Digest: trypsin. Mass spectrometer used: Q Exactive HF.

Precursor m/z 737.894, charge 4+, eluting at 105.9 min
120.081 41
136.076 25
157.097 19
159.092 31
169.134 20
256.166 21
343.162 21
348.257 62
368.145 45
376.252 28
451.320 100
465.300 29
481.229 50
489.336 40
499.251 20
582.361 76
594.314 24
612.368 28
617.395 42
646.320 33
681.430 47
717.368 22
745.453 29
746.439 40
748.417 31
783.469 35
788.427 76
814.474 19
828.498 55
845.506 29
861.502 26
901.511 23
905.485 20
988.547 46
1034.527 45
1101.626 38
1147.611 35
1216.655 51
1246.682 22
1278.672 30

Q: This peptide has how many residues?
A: 23 amino acid residues.

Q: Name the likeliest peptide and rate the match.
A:
1) (tmtpro)-ALQQC(cam)ELVQNMIDLSISNLEGLR (0.99)

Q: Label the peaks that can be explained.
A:
| m/z | ion |
|---|---|
| 788.427 | y7 |
| 348.257 | a1 |
| 1216.655 | y11 |
| 988.547 | y9 |
| 1034.527 | b6 |
| 617.395 | b3 |
| 489.336 | b2 |
| 1101.626 | y10 |
| 1147.611 | b7 |
| 745.453 | b4 |
| 376.252 | b1 |
| 901.511 | y8 |
| 1246.682 | b8 |
| 905.485 | b5 |

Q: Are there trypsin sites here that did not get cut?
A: None were missed.